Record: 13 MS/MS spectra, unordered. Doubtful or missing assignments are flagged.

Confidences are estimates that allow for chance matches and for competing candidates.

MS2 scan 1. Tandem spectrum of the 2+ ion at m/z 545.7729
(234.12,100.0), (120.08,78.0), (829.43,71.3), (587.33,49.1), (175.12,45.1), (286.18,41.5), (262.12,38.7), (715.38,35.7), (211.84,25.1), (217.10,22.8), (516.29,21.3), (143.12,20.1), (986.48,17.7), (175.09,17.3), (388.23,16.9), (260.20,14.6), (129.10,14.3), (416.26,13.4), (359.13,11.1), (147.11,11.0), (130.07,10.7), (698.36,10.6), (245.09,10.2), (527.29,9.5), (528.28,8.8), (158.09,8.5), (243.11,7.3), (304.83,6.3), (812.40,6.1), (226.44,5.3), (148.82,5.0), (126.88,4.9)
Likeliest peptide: NFNQAQNVR (confident)
Peak annotations:
(234.12,100.0) [a2], (120.08,78.0) [imm. F], (829.43,71.3) [y7], (587.33,49.1) [y5], (175.12,45.1) [y1], (286.18,41.5) [n/a], (262.12,38.7) [b2], (715.38,35.7) [y6], (211.84,25.1) [n/a], (217.10,22.8) [n/a], (516.29,21.3) [y4], (143.12,20.1) [n/a], (986.48,17.7) [n/a], (175.09,17.3) [n/a], (388.23,16.9) [y3], (260.20,14.6) [n/a], (129.10,14.3) [n/a], (416.26,13.4) [n/a], (359.13,11.1) [b3-NH3], (147.11,11.0) [n/a], (130.07,10.7) [n/a], (698.36,10.6) [y6-NH3], (245.09,10.2) [b2-NH3], (527.29,9.5) [n/a], (528.28,8.8) [n/a], (158.09,8.5) [y1-NH3], (243.11,7.3) [internal-NQ], (304.83,6.3) [n/a], (812.40,6.1) [y7-NH3], (226.44,5.3) [n/a], (148.82,5.0) [n/a], (126.88,4.9) [n/a]

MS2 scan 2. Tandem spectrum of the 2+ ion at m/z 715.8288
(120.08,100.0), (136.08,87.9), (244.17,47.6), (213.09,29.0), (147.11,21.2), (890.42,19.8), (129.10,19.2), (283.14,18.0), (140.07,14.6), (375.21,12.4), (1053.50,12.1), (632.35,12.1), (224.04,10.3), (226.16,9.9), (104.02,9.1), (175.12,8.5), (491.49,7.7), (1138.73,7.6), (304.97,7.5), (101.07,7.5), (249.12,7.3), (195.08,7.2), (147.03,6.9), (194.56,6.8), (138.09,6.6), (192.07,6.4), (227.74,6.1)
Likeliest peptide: ETFYEETGVMPK (confident)
Peak annotations:
(120.08,100.0) [imm. F], (136.08,87.9) [imm. Y], (244.17,47.6) [y2], (213.09,29.0) [b2-H2O], (147.11,21.2) [y1], (890.42,19.8) [y8], (129.10,19.2) [y1-H2O], (283.14,18.0) [n/a], (140.07,14.6) [n/a], (375.21,12.4) [y3], (1053.50,12.1) [y9], (632.35,12.1) [y6], (224.04,10.3) [n/a], (226.16,9.9) [y2-H2O], (104.02,9.1) [n/a], (175.12,8.5) [n/a], (491.49,7.7) [n/a], (1138.73,7.6) [n/a], (304.97,7.5) [n/a], (101.07,7.5) [n/a], (249.12,7.3) [internal-TF], (195.08,7.2) [n/a], (147.03,6.9) [n/a], (194.56,6.8) [n/a], (138.09,6.6) [n/a], (192.07,6.4) [n/a], (227.74,6.1) [n/a]

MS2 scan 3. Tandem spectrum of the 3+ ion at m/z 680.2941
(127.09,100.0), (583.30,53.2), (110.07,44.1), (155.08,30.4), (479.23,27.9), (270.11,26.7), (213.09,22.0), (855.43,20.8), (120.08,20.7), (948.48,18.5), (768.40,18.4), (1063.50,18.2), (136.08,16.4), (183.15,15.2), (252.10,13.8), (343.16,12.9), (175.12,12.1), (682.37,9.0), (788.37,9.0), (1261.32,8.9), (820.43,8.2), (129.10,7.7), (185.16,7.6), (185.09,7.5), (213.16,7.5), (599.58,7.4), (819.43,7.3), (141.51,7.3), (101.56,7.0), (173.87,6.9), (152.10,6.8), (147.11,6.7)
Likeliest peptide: GPDSDGYFHDEHVGFGFR (fairly confident)
Peak annotations:
(127.09,100.0) [a2], (583.30,53.2) [y5], (110.07,44.1) [imm. H], (155.08,30.4) [b2], (479.23,27.9) [n/a], (270.11,26.7) [b3], (213.09,22.0) [internal-PD], (855.43,20.8) [n/a], (120.08,20.7) [imm. F], (948.48,18.5) [y8], (768.40,18.4) [n/a], (1063.50,18.2) [y9], (136.08,16.4) [imm. Y], (183.15,15.2) [n/a], (252.10,13.8) [b3-H2O], (343.16,12.9) [n/a], (175.12,12.1) [y1], (682.37,9.0) [y6], (788.37,9.0) [n/a], (1261.32,8.9) [n/a], (820.43,8.2) [n/a], (129.10,7.7) [n/a], (185.16,7.6) [n/a], (185.09,7.5) [internal-PD-CO], (213.16,7.5) [n/a], (599.58,7.4) [n/a], (819.43,7.3) [y7], (141.51,7.3) [n/a], (101.56,7.0) [n/a], (173.87,6.9) [n/a], (152.10,6.8) [n/a], (147.11,6.7) [n/a]

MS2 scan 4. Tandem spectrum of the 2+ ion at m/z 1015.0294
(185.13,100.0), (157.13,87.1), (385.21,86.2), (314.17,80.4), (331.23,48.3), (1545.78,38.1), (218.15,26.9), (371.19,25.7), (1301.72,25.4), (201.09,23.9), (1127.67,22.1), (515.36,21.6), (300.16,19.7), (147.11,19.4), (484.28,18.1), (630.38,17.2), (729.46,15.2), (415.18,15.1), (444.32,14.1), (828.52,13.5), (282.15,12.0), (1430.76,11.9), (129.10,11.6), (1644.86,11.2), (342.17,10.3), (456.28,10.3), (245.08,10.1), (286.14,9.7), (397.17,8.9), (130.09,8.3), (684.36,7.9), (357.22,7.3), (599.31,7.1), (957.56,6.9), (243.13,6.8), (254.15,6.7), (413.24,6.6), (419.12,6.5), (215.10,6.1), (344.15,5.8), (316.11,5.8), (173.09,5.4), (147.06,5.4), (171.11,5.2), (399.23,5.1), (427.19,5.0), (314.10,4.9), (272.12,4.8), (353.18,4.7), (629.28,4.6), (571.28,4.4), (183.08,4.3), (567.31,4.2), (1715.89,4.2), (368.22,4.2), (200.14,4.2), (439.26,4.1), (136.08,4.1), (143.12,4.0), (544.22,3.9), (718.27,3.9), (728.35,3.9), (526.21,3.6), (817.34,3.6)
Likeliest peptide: AIEAVDEC[+71.0371]LGEVVDAILAK (fairly confident)
Peak annotations:
(185.13,100.0) [b2], (157.13,87.1) [a2], (385.21,86.2) [b4], (314.17,80.4) [b3], (331.23,48.3) [y3], (1545.78,38.1) [y14], (218.15,26.9) [y2], (371.19,25.7) [n/a], (1301.72,25.4) [y12], (201.09,23.9) [internal-EA], (1127.67,22.1) [y11], (515.36,21.6) [y5], (300.16,19.7) [internal-EAV], (147.11,19.4) [y1], (484.28,18.1) [b5], (630.38,17.2) [y6], (729.46,15.2) [y7], (415.18,15.1) [internal-EAVD], (444.32,14.1) [y4], (828.52,13.5) [y8], (282.15,12.0) [internal-EAV-H2O], (1430.76,11.9) [y13], (129.10,11.6) [y1-H2O], (1644.86,11.2) [y15], (342.17,10.3) [n/a], (456.28,10.3) [a5], (245.08,10.1) [internal-DE], (286.14,9.7) [internal-AVD], (397.17,8.9) [n/a], (130.09,8.3) [y1-NH3], (684.36,7.9) [n/a], (357.22,7.3) [a4], (599.31,7.1) [b6], (957.56,6.9) [y9], (243.13,6.8) [internal-IE], (254.15,6.7) [n/a], (413.24,6.6) [internal-IEAV], (419.12,6.5) [internal-DEC[+71.0371]], (215.10,6.1) [internal-VD], (344.15,5.8) [internal-VDE], (316.11,5.8) [n/a], (173.09,5.4) [internal-EA-CO], (147.06,5.4) [n/a], (171.11,5.2) [internal-AV], (399.23,5.1) [internal-LGEV], (427.19,5.0) [n/a], (314.10,4.9) [n/a], (272.12,4.8) [n/a], (353.18,4.7) [n/a], (629.28,4.6) [n/a], (571.28,4.4) [n/a], (183.08,4.3) [internal-EA-H2O], (567.31,4.2) [n/a], (1715.89,4.2) [y16], (368.22,4.2) [n/a], (200.14,4.2) [y2-H2O], (439.26,4.1) [n/a], (136.08,4.1) [n/a], (143.12,4.0) [internal-AV-CO], (544.22,3.9) [n/a], (718.27,3.9) [n/a], (728.35,3.9) [b7], (526.21,3.6) [n/a], (817.34,3.6) [n/a]

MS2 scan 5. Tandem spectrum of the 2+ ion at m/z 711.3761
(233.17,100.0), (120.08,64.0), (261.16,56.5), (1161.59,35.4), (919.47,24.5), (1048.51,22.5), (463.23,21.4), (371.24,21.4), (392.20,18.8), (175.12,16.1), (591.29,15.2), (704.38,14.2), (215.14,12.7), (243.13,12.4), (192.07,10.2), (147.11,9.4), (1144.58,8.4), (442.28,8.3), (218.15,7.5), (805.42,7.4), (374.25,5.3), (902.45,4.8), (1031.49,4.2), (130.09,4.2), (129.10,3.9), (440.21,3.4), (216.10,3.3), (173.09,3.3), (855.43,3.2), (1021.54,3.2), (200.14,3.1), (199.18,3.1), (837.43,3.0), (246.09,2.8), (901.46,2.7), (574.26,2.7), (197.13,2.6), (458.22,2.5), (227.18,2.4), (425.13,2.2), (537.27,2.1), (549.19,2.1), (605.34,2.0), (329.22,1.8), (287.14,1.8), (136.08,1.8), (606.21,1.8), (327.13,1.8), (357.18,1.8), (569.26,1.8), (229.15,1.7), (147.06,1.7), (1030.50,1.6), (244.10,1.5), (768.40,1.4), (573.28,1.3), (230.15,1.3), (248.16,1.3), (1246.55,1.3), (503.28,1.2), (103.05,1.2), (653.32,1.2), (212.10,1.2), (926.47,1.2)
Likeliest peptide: FILENTLQAC[+71.0371]AK (fairly confident)
Peak annotations:
(233.17,100.0) [a2], (120.08,64.0) [imm. F], (261.16,56.5) [b2], (1161.59,35.4) [y10], (919.47,24.5) [y8], (1048.51,22.5) [y9], (463.23,21.4) [y4], (371.24,21.4) [n/a], (392.20,18.8) [y3], (175.12,16.1) [n/a], (591.29,15.2) [y5], (704.38,14.2) [y6], (215.14,12.7) [internal-TL], (243.13,12.4) [internal-LE], (192.07,10.2) [n/a], (147.11,9.4) [y1], (1144.58,8.4) [y10-NH3], (442.28,8.3) [n/a], (218.15,7.5) [y2], (805.42,7.4) [y7], (374.25,5.3) [b3], (902.45,4.8) [y8-NH3], (1031.49,4.2) [y9-NH3], (130.09,4.2) [y1-NH3], (129.10,3.9) [y1-H2O], (440.21,3.4) [n/a], (216.10,3.3) [internal-NT], (173.09,3.3) [n/a], (855.43,3.2) [n/a], (1021.54,3.2) [n/a], (200.14,3.1) [y2-H2O], (199.18,3.1) [internal-IL-CO], (837.43,3.0) [n/a], (246.09,2.8) [internal-AC[+71.0371]], (901.46,2.7) [y8-H2O], (574.26,2.7) [y5-NH3], (197.13,2.6) [internal-TL-H2O], (458.22,2.5) [internal-LENT], (227.18,2.4) [internal-IL], (425.13,2.2) [n/a], (537.27,2.1) [n/a], (549.19,2.1) [n/a], (605.34,2.0) [n/a], (329.22,1.8) [n/a], (287.14,1.8) [n/a], (136.08,1.8) [n/a], (606.21,1.8) [n/a], (327.13,1.8) [n/a], (357.18,1.8) [internal-LEN], (569.26,1.8) [n/a], (229.15,1.7) [n/a], (147.06,1.7) [n/a], (1030.50,1.6) [y9-H2O], (244.10,1.5) [internal-EN], (768.40,1.4) [n/a], (573.28,1.3) [n/a], (230.15,1.3) [n/a], (248.16,1.3) [n/a], (1246.55,1.3) [n/a], (503.28,1.2) [n/a], (103.05,1.2) [n/a], (653.32,1.2) [n/a], (212.10,1.2) [n/a], (926.47,1.2) [n/a]

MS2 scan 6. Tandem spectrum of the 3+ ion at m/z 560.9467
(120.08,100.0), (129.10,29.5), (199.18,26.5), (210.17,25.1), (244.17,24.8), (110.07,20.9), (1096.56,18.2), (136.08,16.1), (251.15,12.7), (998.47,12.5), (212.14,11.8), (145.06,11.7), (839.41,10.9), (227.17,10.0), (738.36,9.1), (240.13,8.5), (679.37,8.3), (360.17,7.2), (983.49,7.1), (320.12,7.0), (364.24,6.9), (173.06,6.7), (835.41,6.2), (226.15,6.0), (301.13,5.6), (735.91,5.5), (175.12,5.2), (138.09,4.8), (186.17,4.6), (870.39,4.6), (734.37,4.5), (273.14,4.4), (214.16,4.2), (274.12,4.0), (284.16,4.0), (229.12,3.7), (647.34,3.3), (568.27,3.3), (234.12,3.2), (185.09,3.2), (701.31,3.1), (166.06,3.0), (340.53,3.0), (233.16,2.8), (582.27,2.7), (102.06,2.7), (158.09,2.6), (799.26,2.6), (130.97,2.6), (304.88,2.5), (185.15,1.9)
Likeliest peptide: DGFLLHYTSGSTGTPK (confident)
Peak annotations:
(120.08,100.0) [imm. F], (129.10,29.5) [y1-H2O], (199.18,26.5) [internal-LL-CO], (210.17,25.1) [n/a], (244.17,24.8) [y2], (110.07,20.9) [imm. H], (1096.56,18.2) [n/a], (136.08,16.1) [imm. Y], (251.15,12.7) [internal-LH], (998.47,12.5) [y10], (212.14,11.8) [n/a], (145.06,11.7) [a2], (839.41,10.9) [n/a], (227.17,10.0) [internal-LL], (738.36,9.1) [n/a], (240.13,8.5) [n/a], (679.37,8.3) [n/a], (360.17,7.2) [n/a], (983.49,7.1) [n/a], (320.12,7.0) [b3], (364.24,6.9) [internal-LLH], (173.06,6.7) [b2], (835.41,6.2) [y9], (226.15,6.0) [y2-H2O], (301.13,5.6) [internal-HY], (735.91,5.5) [n/a], (175.12,5.2) [n/a], (138.09,4.8) [n/a], (186.17,4.6) [n/a], (870.39,4.6) [n/a], (734.37,4.5) [y8], (273.14,4.4) [internal-HY-CO], (214.16,4.2) [n/a], (274.12,4.0) [n/a], (284.16,4.0) [n/a], (229.12,3.7) [n/a], (647.34,3.3) [y7], (568.27,3.3) [y11++], (234.12,3.2) [n/a], (185.09,3.2) [n/a], (701.31,3.1) [n/a], (166.06,3.0) [n/a], (340.53,3.0) [n/a], (233.16,2.8) [n/a], (582.27,2.7) [n/a], (102.06,2.7) [n/a], (158.09,2.6) [n/a], (799.26,2.6) [n/a], (130.97,2.6) [n/a], (304.88,2.5) [n/a], (185.15,1.9) [n/a]

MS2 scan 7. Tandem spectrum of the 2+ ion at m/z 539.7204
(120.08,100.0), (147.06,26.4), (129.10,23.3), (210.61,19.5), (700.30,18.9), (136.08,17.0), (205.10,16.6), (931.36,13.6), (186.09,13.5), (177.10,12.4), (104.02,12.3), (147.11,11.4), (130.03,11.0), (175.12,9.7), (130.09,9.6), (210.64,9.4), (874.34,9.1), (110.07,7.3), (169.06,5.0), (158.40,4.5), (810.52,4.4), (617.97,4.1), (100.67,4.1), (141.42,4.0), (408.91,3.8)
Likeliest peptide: FGC[+71.0371]SEC[+71.0371]YK (fairly confident)
Peak annotations:
(120.08,100.0) [imm. F], (147.06,26.4) [n/a], (129.10,23.3) [y1-H2O], (210.61,19.5) [n/a], (700.30,18.9) [y5], (136.08,17.0) [imm. Y], (205.10,16.6) [b2], (931.36,13.6) [y7], (186.09,13.5) [n/a], (177.10,12.4) [a2], (104.02,12.3) [n/a], (147.11,11.4) [y1], (130.03,11.0) [n/a], (175.12,9.7) [n/a], (130.09,9.6) [y1-NH3], (210.64,9.4) [n/a], (874.34,9.1) [y6], (110.07,7.3) [n/a], (169.06,5.0) [n/a], (158.40,4.5) [n/a], (810.52,4.4) [n/a], (617.97,4.1) [n/a], (100.67,4.1) [n/a], (141.42,4.0) [n/a], (408.91,3.8) [n/a]

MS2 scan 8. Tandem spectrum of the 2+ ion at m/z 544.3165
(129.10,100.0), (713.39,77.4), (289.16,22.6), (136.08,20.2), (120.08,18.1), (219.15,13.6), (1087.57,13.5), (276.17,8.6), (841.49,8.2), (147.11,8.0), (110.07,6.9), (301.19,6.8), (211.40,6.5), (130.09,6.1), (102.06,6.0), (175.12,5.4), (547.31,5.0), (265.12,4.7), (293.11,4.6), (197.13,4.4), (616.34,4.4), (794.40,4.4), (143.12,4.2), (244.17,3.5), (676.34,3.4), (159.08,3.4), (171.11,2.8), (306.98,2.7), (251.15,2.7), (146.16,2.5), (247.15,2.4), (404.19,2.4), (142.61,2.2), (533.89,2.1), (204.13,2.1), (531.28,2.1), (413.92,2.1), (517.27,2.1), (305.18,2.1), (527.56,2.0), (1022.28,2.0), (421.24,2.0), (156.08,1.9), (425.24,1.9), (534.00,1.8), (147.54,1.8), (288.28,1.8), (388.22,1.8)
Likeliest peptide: VFKPVIDNR (confident)
Peak annotations:
(129.10,100.0) [n/a], (713.39,77.4) [y6], (289.16,22.6) [y2], (136.08,20.2) [n/a], (120.08,18.1) [imm. F], (219.15,13.6) [a2], (1087.57,13.5) [n/a], (276.17,8.6) [n/a], (841.49,8.2) [y7], (147.11,8.0) [n/a], (110.07,6.9) [n/a], (301.19,6.8) [n/a], (211.40,6.5) [n/a], (130.09,6.1) [n/a], (102.06,6.0) [n/a], (175.12,5.4) [y1], (547.31,5.0) [n/a], (265.12,4.7) [n/a], (293.11,4.6) [n/a], (197.13,4.4) [n/a], (616.34,4.4) [y5], (794.40,4.4) [n/a], (143.12,4.2) [n/a], (244.17,3.5) [n/a], (676.34,3.4) [n/a], (159.08,3.4) [n/a], (171.11,2.8) [n/a], (306.98,2.7) [n/a], (251.15,2.7) [n/a], (146.16,2.5) [n/a], (247.15,2.4) [b2], (404.19,2.4) [y3], (142.61,2.2) [n/a], (533.89,2.1) [n/a], (204.13,2.1) [n/a], (531.28,2.1) [n/a], (413.92,2.1) [n/a], (517.27,2.1) [y4], (305.18,2.1) [n/a], (527.56,2.0) [n/a], (1022.28,2.0) [n/a], (421.24,2.0) [y7++], (156.08,1.9) [n/a], (425.24,1.9) [internal-PVID], (534.00,1.8) [n/a], (147.54,1.8) [n/a], (288.28,1.8) [n/a], (388.22,1.8) [n/a]

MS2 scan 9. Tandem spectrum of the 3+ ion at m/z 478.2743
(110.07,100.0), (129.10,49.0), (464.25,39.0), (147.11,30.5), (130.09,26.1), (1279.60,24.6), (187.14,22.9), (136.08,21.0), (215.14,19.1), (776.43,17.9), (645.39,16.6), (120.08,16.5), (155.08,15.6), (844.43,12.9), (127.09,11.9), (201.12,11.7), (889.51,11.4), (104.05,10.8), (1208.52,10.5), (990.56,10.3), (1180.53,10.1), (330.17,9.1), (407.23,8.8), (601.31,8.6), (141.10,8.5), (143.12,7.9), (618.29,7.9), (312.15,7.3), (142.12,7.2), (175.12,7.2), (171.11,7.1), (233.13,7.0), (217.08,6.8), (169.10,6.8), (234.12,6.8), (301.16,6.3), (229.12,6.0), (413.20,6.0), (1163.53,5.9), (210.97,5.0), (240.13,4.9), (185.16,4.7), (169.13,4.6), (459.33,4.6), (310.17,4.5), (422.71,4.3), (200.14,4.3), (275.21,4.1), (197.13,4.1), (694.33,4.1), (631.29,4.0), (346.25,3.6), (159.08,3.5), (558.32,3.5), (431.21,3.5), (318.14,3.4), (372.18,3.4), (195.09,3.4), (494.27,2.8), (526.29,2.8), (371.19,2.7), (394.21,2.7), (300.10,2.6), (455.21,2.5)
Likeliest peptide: ITDLTLMADIAKK (confident)
Peak annotations:
(110.07,100.0) [n/a], (129.10,49.0) [y1-H2O], (464.25,39.0) [n/a], (147.11,30.5) [y1], (130.09,26.1) [y1-NH3], (1279.60,24.6) [n/a], (187.14,22.9) [a2], (136.08,21.0) [n/a], (215.14,19.1) [b2], (776.43,17.9) [y7], (645.39,16.6) [y6], (120.08,16.5) [n/a], (155.08,15.6) [n/a], (844.43,12.9) [n/a], (127.09,11.9) [n/a], (201.12,11.7) [n/a], (889.51,11.4) [y8], (104.05,10.8) [imm. M], (1208.52,10.5) [n/a], (990.56,10.3) [y9], (1180.53,10.1) [n/a], (330.17,9.1) [b3], (407.23,8.8) [n/a], (601.31,8.6) [n/a], (141.10,8.5) [n/a], (143.12,7.9) [n/a], (618.29,7.9) [n/a], (312.15,7.3) [b3-H2O], (142.12,7.2) [n/a], (175.12,7.2) [n/a], (171.11,7.1) [n/a], (233.13,7.0) [n/a], (217.08,6.8) [n/a], (169.10,6.8) [n/a], (234.12,6.8) [n/a], (301.16,6.3) [n/a], (229.12,6.0) [n/a], (413.20,6.0) [n/a], (1163.53,5.9) [n/a], (210.97,5.0) [n/a], (240.13,4.9) [n/a], (185.16,4.7) [n/a], (169.13,4.6) [n/a], (459.33,4.6) [y4], (310.17,4.5) [n/a], (422.71,4.3) [n/a], (200.14,4.3) [n/a], (275.21,4.1) [y2], (197.13,4.1) [b2-H2O], (694.33,4.1) [n/a], (631.29,4.0) [n/a], (346.25,3.6) [y3], (159.08,3.5) [n/a], (558.32,3.5) [n/a], (431.21,3.5) [internal-TDLT], (318.14,3.4) [n/a], (372.18,3.4) [n/a], (195.09,3.4) [n/a], (494.27,2.8) [n/a], (526.29,2.8) [b5-H2O], (371.19,2.7) [n/a], (394.21,2.7) [n/a], (300.10,2.6) [n/a], (455.21,2.5) [n/a]

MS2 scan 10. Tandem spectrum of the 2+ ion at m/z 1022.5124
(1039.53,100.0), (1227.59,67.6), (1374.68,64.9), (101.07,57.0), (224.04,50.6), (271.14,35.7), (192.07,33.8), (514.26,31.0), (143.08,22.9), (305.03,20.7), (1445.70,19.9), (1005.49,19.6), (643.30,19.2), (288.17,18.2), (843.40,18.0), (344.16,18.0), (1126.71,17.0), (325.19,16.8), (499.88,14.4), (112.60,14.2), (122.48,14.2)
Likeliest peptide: AAQQSLAFGMPVSIEHTEK (fairly confident)
Peak annotations:
(1039.53,100.0) [y9], (1227.59,67.6) [y11], (1374.68,64.9) [y12], (101.07,57.0) [imm. Q], (224.04,50.6) [n/a], (271.14,35.7) [b3], (192.07,33.8) [n/a], (514.26,31.0) [y4], (143.08,22.9) [b2], (305.03,20.7) [n/a], (1445.70,19.9) [y13], (1005.49,19.6) [b10], (643.30,19.2) [y5], (288.17,18.2) [n/a], (843.40,18.0) [n/a], (344.16,18.0) [internal-QQS], (1126.71,17.0) [n/a], (325.19,16.8) [n/a], (499.88,14.4) [n/a], (112.60,14.2) [n/a], (122.48,14.2) [n/a]

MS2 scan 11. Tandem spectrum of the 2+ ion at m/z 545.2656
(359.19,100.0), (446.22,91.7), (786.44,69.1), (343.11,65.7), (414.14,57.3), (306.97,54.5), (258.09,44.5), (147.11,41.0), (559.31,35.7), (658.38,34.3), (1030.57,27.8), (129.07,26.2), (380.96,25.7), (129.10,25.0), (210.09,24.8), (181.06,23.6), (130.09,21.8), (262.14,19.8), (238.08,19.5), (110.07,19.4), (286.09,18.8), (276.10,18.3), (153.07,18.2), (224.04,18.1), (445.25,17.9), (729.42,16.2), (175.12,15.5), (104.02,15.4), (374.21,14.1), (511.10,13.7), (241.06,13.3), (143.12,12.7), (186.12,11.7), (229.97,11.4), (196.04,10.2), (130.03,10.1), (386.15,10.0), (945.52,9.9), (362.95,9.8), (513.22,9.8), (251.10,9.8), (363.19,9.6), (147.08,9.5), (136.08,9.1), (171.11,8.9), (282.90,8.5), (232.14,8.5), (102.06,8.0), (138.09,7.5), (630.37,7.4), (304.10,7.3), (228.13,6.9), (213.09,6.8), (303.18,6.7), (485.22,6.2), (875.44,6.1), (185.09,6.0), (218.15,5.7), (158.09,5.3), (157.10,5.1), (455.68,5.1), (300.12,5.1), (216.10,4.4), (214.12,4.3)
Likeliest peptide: EC[+71.0371]GAVISPDK (fairly confident)
Peak annotations:
(359.19,100.0) [y3], (446.22,91.7) [y4], (786.44,69.1) [y8], (343.11,65.7) [b3-H2O], (414.14,57.3) [b4-H2O], (306.97,54.5) [n/a], (258.09,44.5) [n/a], (147.11,41.0) [y1], (559.31,35.7) [y5], (658.38,34.3) [y6], (1030.57,27.8) [n/a], (129.07,26.2) [internal-GA], (380.96,25.7) [n/a], (129.10,25.0) [y1-H2O], (210.09,24.8) [n/a], (181.06,23.6) [n/a], (130.09,21.8) [y1-NH3], (262.14,19.8) [y2], (238.08,19.5) [n/a], (110.07,19.4) [n/a], (286.09,18.8) [b2-H2O], (276.10,18.3) [a2], (153.07,18.2) [n/a], (224.04,18.1) [n/a], (445.25,17.9) [n/a], (729.42,16.2) [y7], (175.12,15.5) [n/a], (104.02,15.4) [n/a], (374.21,14.1) [n/a], (511.10,13.7) [n/a], (241.06,13.3) [n/a], (143.12,12.7) [internal-AV-CO], (186.12,11.7) [n/a], (229.97,11.4) [n/a], (196.04,10.2) [n/a], (130.03,10.1) [n/a], (386.15,10.0) [n/a], (945.52,9.9) [n/a], (362.95,9.8) [n/a], (513.22,9.8) [b5-H2O], (251.10,9.8) [n/a], (363.19,9.6) [n/a], (147.08,9.5) [n/a], (136.08,9.1) [n/a], (171.11,8.9) [internal-AV], (282.90,8.5) [n/a], (232.14,8.5) [n/a], (102.06,8.0) [a1], (138.09,7.5) [n/a], (630.37,7.4) [n/a], (304.10,7.3) [b2], (228.13,6.9) [internal-GAV], (213.09,6.8) [internal-PD], (303.18,6.7) [n/a], (485.22,6.2) [n/a], (875.44,6.1) [n/a], (185.09,6.0) [internal-SP], (218.15,5.7) [n/a], (158.09,5.3) [n/a], (157.10,5.1) [internal-SP-CO], (455.68,5.1) [n/a], (300.12,5.1) [internal-SPD], (216.10,4.4) [n/a], (214.12,4.3) [n/a]

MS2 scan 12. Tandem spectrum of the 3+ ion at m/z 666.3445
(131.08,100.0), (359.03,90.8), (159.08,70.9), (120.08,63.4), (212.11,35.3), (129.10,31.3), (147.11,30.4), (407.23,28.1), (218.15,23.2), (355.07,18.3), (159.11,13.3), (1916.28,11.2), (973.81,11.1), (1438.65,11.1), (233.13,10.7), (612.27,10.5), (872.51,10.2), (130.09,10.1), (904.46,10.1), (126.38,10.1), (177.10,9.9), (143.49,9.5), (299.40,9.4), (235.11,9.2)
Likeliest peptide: SATGFSVSTEASKNDIIAAK (tentative)
Peak annotations:
(131.08,100.0) [a2], (359.03,90.8) [n/a], (159.08,70.9) [b2], (120.08,63.4) [imm. F], (212.11,35.3) [n/a], (129.10,31.3) [y1-H2O], (147.11,30.4) [y1], (407.23,28.1) [n/a], (218.15,23.2) [y2], (355.07,18.3) [n/a], (159.11,13.3) [n/a], (1916.28,11.2) [n/a], (973.81,11.1) [n/a], (1438.65,11.1) [n/a], (233.13,10.7) [n/a], (612.27,10.5) [n/a], (872.51,10.2) [y8], (130.09,10.1) [y1-NH3], (904.46,10.1) [n/a], (126.38,10.1) [n/a], (177.10,9.9) [n/a], (143.49,9.5) [n/a], (299.40,9.4) [n/a], (235.11,9.2) [internal-FS]

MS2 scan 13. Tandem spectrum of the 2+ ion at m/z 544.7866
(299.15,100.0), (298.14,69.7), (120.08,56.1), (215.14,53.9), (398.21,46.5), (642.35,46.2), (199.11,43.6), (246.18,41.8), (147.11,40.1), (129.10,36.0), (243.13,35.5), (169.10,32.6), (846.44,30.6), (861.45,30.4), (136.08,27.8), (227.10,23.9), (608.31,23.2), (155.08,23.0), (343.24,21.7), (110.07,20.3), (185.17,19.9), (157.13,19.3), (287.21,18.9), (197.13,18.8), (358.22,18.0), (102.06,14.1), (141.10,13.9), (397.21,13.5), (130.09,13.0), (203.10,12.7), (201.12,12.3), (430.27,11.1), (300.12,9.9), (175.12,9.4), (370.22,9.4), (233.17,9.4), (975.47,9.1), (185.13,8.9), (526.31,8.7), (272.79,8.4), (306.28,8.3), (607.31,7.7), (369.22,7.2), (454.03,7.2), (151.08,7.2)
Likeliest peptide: IEGFPDSPVK (confident)
Peak annotations:
(299.15,100.0) [n/a], (298.14,69.7) [n/a], (120.08,56.1) [imm. F], (215.14,53.9) [a2], (398.21,46.5) [n/a], (642.35,46.2) [y6], (199.11,43.6) [n/a], (246.18,41.8) [y2], (147.11,40.1) [y1], (129.10,36.0) [y1-H2O], (243.13,35.5) [b2], (169.10,32.6) [n/a], (846.44,30.6) [y8], (861.45,30.4) [n/a], (136.08,27.8) [n/a], (227.10,23.9) [n/a], (608.31,23.2) [n/a], (155.08,23.0) [n/a], (343.24,21.7) [y3], (110.07,20.3) [n/a], (185.17,19.9) [n/a], (157.13,19.3) [n/a], (287.21,18.9) [n/a], (197.13,18.8) [n/a], (358.22,18.0) [n/a], (102.06,14.1) [imm. E], (141.10,13.9) [n/a], (397.21,13.5) [n/a], (130.09,13.0) [y1-NH3], (203.10,12.7) [n/a], (201.12,12.3) [n/a], (430.27,11.1) [y4], (300.12,9.9) [internal-PDS], (175.12,9.4) [n/a], (370.22,9.4) [n/a], (233.17,9.4) [n/a], (975.47,9.1) [y9], (185.13,8.9) [n/a], (526.31,8.7) [n/a], (272.79,8.4) [n/a], (306.28,8.3) [n/a], (607.31,7.7) [n/a], (369.22,7.2) [n/a], (454.03,7.2) [n/a], (151.08,7.2) [n/a]

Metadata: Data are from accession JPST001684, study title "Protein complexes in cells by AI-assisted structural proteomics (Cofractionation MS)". The sample was prepared from Bacillus subtilis subsp. subtilis str. 168. The proteins underwent trypsin digestion. Mass spectrometer used: Q Exactive.